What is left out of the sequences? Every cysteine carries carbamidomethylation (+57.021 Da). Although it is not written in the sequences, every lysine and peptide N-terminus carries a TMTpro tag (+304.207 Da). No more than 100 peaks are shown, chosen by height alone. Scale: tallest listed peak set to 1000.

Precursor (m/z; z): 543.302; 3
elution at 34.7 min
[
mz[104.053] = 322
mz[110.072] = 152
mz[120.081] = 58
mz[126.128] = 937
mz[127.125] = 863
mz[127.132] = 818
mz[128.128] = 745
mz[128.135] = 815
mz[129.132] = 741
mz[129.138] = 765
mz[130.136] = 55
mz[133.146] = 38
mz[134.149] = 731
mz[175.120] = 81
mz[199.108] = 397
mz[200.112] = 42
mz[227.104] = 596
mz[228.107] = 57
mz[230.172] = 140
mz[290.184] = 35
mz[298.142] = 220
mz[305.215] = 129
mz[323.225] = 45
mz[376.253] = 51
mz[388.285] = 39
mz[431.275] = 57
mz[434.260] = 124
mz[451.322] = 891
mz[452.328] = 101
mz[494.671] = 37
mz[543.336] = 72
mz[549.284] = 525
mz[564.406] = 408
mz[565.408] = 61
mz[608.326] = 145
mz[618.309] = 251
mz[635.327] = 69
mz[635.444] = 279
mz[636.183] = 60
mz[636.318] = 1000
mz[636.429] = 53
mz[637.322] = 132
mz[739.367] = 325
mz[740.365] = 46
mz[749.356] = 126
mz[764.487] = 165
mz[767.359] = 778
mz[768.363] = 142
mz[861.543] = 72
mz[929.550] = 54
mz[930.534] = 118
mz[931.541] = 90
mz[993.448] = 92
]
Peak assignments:
451.322	y1 +K
564.406	y2 +L
635.444	y3 +A
764.487	y4 +E
861.543	y5 +P
431.275	y5^2+
434.260	b1 +E
549.284	b2 +D
636.318	b3 +S
767.359	b4 +M
993.448	b6 +PE
618.309	b3-H2O
749.356	b4-H2O
608.326	a3
739.367	a4
199.108	internal PE-CO
227.104	internal PE
298.142	internal PEA
104.053	immonium M
305.215	cleaved tag
126.128	reporter ion
127.125	reporter ion
127.132	reporter ion
128.128	reporter ion
128.135	reporter ion
129.132	reporter ion
129.138	reporter ion
130.136	reporter ion
133.146	reporter ion
134.149	reporter ion
200.112	internal PE-CO 13C
228.107	internal PE 13C
452.328	y1 13C
565.408	y2 13C
637.322	b3 13C
740.365	a4 13C
768.363	b4 13C
Putative peptide: EDSMPEALK, firm
Calculated monoisotopic mass: 1626.8784 Da; Cleavages seen: 8 of 8; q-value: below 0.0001; Residues the ladder does not order: none

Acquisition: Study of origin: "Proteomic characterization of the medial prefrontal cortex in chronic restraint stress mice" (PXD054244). This one is from Mus musculus. Sample conditions: material: medial prefrontal cortex. Proteolytic enzyme: trypsin. The spectra were recorded on Orbitrap Fusion Lumos.